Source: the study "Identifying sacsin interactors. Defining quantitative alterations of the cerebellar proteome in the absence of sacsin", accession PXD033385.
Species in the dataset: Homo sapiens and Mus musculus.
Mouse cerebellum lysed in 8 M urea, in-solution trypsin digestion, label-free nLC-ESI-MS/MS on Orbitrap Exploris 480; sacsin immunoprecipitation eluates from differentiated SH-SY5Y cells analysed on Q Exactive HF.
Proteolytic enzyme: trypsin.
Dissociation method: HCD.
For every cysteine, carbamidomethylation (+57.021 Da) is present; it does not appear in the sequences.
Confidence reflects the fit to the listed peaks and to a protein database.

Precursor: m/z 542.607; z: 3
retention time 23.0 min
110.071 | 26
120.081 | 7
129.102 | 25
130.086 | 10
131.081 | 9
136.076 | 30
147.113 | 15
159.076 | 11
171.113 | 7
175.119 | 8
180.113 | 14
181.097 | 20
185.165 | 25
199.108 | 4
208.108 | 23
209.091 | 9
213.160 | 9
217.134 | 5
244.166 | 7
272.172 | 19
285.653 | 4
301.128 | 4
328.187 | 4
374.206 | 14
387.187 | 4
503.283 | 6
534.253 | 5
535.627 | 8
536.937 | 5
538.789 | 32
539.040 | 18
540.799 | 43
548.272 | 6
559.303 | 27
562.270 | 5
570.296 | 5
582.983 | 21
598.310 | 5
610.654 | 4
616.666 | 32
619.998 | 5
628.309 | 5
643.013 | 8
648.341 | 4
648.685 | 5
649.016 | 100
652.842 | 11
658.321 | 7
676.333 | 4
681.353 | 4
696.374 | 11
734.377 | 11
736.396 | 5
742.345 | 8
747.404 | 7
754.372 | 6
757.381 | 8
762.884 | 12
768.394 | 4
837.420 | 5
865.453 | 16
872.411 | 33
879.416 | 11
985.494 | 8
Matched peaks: y1 = 147.113, y4 = 503.283, y6 = 747.404, y6^2 = 374.206, y10^2 = 652.842, y11^2 = 734.377, y12^2 = 762.884, b2 = 159.076, b6 = 742.345, b7 = 879.416, b9^2 = 562.270, y1-18 = 129.102, y1-17 = 130.086, y3-17 = 387.187, y12-17^2 = 754.372, a2 = 131.081, precursor-17^3 = 536.937, imm(H) = 110.071, imm(F) = 120.081, imm(Y) = 136.076
ID: TGYTYRHPFVQEK
Confidence in the match: 99%
PTMs: none | Formula: C75H108N20O21 | Calculated monoisotopic mass: 1624.7998 Da | Explained intensity: 28% | Backbone bonds with an ion: 7 of 12 | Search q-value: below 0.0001 | Measured neutral mass: 1624.799 Da | Order not shown by the fragments: T4-R6, P8-F9, V10-E12